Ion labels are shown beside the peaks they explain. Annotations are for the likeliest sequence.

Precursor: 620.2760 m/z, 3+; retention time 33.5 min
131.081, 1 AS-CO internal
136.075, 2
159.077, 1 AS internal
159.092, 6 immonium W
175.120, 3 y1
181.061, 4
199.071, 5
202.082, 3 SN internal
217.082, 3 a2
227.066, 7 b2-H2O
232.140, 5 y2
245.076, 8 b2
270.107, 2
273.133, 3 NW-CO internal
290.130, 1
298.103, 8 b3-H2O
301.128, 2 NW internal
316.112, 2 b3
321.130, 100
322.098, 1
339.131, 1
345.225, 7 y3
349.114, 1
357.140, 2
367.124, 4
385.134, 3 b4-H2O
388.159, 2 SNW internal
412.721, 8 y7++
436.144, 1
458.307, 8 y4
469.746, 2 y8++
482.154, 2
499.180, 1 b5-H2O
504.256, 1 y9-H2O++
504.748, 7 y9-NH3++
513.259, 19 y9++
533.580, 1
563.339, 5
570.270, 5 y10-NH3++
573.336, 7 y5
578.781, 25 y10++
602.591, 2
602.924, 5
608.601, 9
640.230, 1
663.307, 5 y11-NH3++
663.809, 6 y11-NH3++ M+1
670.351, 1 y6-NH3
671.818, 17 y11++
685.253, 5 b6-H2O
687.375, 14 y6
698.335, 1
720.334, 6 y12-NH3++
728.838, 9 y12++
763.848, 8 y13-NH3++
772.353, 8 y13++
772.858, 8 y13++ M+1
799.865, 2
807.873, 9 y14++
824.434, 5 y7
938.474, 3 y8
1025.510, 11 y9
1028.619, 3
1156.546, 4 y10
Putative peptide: EDASNWMSNHNDILGR
Confidence: secure
Runners-up: n/a
Modified residues: none
Theoretical neutral mass: 1857.8064 Da
Mass error: -0.1 ppm
Backbone bonds with an ion: 14 of 15
Protein: Phosphatidylinositol-specific phospholipase C X domain-containing protein (NEZAVI_LOCUS3202, A0A9P0E9C6)
Taxon: Nezara viridula
Specificity: one end was not made by the enzyme

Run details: The sample was obtained from Nezara viridula. Sample conditions: material: salivary glands; sex and stage: mature female; extract: soluble protein extract, trypsin digest. The proteins were cleaved with trypsin. Instrument of acquisition: Q Exactive Plus.